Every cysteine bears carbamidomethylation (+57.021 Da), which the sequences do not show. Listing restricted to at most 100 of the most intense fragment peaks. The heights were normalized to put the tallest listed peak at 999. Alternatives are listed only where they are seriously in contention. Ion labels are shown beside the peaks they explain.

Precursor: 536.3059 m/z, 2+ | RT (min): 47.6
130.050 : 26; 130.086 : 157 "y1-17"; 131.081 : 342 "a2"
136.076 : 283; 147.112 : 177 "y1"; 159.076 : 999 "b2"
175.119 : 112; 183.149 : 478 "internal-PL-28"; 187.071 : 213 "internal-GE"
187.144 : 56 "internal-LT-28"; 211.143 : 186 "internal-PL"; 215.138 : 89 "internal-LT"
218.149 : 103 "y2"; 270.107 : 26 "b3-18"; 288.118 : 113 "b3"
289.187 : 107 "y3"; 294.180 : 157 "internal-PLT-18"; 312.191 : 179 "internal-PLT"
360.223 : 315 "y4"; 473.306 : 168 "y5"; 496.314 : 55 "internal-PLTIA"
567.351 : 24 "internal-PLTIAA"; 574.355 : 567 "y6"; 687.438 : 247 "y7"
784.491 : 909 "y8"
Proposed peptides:
  TGEPLTIAAAK | 0.99
Formula: C47H82N12O16; Backbone bonds with an ion: 9 of 10; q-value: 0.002; Neutral mass: 1070.597 Da

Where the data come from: Protease for the digest: trypsin. Recorded on Q Exactive.